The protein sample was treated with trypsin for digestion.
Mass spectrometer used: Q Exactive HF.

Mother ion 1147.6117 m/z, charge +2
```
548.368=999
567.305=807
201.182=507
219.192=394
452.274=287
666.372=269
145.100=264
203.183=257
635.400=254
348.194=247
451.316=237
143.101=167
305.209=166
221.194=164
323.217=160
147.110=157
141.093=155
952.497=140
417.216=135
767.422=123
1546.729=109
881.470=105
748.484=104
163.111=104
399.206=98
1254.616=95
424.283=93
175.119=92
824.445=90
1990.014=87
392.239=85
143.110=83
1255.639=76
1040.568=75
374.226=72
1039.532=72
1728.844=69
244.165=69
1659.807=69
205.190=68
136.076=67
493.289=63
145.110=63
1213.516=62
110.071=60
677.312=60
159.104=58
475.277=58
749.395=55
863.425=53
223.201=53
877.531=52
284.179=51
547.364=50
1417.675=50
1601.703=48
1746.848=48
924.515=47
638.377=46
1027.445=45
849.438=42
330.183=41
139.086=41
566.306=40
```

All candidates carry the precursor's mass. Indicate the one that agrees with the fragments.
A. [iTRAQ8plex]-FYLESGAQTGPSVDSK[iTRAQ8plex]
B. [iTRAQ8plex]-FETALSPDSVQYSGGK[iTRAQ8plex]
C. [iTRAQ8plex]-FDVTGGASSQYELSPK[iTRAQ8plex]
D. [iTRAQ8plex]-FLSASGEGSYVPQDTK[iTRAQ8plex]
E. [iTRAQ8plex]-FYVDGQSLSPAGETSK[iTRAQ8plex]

C. Series b and y, matched ions: 2 for A, 2 for B, 18 for C, 2 for D and 2 for E.

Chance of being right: 0.99
What each peak is:
- 451.316: y(1)
- 548.368: y(2)
- 635.400: y(3)
- 748.484: y(4)
- 877.531: y(5)
- 452.274: b(1)
- 567.305: b(2)
- 666.372: b(3)
- 767.422: b(4)
- 824.445: b(5)
- 881.470: b(6)
- 952.497: b(7)
- 1039.532: b(8)
- 1254.616: b(10)
- 1417.675: b(11)
- 1546.729: b(12)
- 1659.807: b(13)
- 1746.848: b(14)
- 1728.844: b(14)-H2O
- 424.283: a(1)
- 638.377: a(3)
- 136.076: Imm-Y
- 305.209: tag ion